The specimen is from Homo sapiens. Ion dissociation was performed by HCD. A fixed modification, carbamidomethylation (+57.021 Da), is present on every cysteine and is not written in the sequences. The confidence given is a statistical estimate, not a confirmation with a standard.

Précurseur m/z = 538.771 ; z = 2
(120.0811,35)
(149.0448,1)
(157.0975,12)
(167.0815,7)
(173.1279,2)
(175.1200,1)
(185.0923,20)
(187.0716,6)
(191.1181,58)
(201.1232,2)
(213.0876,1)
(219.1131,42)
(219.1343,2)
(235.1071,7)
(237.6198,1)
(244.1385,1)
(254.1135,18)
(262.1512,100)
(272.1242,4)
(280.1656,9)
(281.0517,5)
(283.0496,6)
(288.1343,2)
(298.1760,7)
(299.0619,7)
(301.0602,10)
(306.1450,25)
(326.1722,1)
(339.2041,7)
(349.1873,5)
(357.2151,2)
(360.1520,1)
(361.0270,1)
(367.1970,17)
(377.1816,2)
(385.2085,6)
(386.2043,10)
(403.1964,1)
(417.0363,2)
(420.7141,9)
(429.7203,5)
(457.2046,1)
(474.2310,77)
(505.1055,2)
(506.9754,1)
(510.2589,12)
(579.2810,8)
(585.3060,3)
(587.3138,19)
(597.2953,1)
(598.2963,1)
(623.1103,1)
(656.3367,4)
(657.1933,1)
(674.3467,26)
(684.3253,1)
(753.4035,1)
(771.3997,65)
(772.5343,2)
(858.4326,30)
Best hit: AFSPSLPDSR (99%)
PTMs: none | Theoretical neutral mass: 1075.5298 Da | Intensity explained: 87% | Bonds covered: 8 of 9 | Organism: Homo sapiens | Precursor neutral mass: 1075.527 Da | Residues the ladder does not order: A1-F2
Assigned peaks:
120.0811: imm. F
157.0975: internal SP-CO
167.0815: internal SP-H2O
173.1279: internal SL-CO
175.1200: y1
185.0923: internal SP
191.1181: a2
201.1232: internal SL
213.0876: internal PD
219.1131: b2
235.1071: internal FS
244.1385: y2-H2O
254.1135: internal SPS-H2O
262.1512: y2
272.1242: internal SPS
280.1656: internal PSL-H2O
288.1343: b3-H2O
298.1760: internal PSL
306.1450: b3
326.1722: internal LPD
360.1520: y3-NH3
377.1816: y3
385.2085: internal SPSL
386.2043: y7^2
403.1964: b4
420.7141: y8-H2O^2
429.7203: y8^2
457.2046: y4-NH3
474.2310: y4
510.2589: internal PSLPD
585.3060: b6-H2O
587.3138: y5
656.3367: y6-H2O
674.3467: y6
771.3997: y7
858.4326: y8